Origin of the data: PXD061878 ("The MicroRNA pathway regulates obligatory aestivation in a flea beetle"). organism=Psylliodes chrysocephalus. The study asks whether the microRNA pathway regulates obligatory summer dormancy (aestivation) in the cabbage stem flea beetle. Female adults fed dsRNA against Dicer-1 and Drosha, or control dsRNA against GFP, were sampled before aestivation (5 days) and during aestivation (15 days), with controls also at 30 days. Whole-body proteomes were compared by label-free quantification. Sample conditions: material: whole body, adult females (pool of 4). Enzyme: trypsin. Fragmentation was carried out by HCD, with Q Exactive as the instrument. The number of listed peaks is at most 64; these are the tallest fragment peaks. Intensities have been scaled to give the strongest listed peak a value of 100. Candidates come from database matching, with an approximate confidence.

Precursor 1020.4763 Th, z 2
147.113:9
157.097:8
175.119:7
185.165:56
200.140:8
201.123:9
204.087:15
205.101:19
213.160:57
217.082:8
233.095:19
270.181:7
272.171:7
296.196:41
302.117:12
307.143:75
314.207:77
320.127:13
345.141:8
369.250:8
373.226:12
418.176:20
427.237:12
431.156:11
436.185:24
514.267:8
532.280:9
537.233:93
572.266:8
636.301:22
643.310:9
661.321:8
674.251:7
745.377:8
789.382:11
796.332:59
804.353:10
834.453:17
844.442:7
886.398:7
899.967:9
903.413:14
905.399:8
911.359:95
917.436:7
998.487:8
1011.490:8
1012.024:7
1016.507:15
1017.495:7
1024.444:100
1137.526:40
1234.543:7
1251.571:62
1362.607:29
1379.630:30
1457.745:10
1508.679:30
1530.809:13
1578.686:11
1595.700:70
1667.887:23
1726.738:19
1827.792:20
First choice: LVTMSEQNLLDC[Carbamidomethyl]VTEC[Carbamidomethyl]K 0.99
Modified residues: carbamidomethylation on C12 and carbamidomethylation on C16
Monoisotopic mass: 2038.9373 Da
Explained intensity: 84%
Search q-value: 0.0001
Protein match: Uncharacterized protein (PSYICH_LOCUS6375, A0A9P0CXR4)
Residues: 409-425
Taxon: Psylliodes chrysocephalus
Observed mass: 2038.938 Da
Order not fixed by the main ion series: L1-V2
Annotation: [(1024.44, "y8"), (911.36, "y7"), (537.23, "y4"), (314.21, "b3"), (307.14, "y2"), (1595.70, "y13"), (1251.57, "y10"), (796.33, "y6"), (213.16, "b2"), (185.17, "a2"), (296.20, "b3-H2O"), (1137.53, "y9"), (1508.68, "y12"), (1379.63, "y11"), (1362.61, "y11-NH3"), (436.19, "y3"), (636.30, "y5"), (418.18, "y3-H2O"), (1827.79, "y15"), (1726.74, "y14"), (233.10, "internal TM"), (205.10, "internal TM-CO"), (1016.51, "b9"), (320.13, "internal TMS"), (427.24, "b4-H2O"), (302.12, "internal TMS-H2O"), (789.38, "b7"), (1578.69, "y13-NH3"), (643.31, "b6-H2O"), (147.11, "y1"), (532.28, "b5"), (201.12, "internal VT"), (217.08, "internal SE"), (345.14, "internal SEQ"), (905.40, "y15-H2O++"), (661.32, "b6"), (514.27, "b5-H2O"), (998.49, "b9-H2O"), (886.40, "b8-NH3"), (1234.54, "y10-NH3")]